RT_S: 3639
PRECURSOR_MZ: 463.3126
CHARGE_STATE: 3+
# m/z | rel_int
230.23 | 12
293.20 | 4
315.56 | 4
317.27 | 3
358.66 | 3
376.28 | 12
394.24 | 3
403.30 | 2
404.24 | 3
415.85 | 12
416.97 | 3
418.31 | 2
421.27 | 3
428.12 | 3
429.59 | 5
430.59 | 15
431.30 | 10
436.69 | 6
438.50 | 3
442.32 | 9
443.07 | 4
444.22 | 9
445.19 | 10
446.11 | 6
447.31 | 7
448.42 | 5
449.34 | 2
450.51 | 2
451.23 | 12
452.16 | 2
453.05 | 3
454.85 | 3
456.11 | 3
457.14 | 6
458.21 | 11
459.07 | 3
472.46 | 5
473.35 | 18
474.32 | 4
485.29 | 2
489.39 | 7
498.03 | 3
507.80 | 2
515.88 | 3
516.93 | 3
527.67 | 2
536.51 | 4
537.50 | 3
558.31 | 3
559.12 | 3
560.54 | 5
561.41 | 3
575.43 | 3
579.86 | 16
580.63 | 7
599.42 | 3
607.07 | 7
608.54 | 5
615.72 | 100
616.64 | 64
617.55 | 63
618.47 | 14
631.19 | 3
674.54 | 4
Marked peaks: 317.27 b1+, 376.28 y1+, 415.85 y3++, 444.22 y4++, 458.21 b5++, 473.35 y2+, 474.32 y2+ iso1, 558.31 b4+
Top candidate: [TMT6plex]-SAIGK[TMT6plex]PK[TMT6plex], 90%
Calculated monoisotopic mass: 1386.9167 Da
Share of listed intensity explained: 13%
Backbone bonds with an ion: 5 of 6
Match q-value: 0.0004
Protein: Thyroglobulin (TG, P01266)
Residues: 718-724
Taxon: Homo sapiens
Measured neutral mass: 1386.916 Da
Stretches of unproven order: A2-I3

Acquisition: The sample is from Homo sapiens. The digesting enzyme was trypsin. Spectra were acquired by CID fragmentation; the instrument was Orbitrap Fusion. Expect fragment mass errors of up to 0.5 m/z.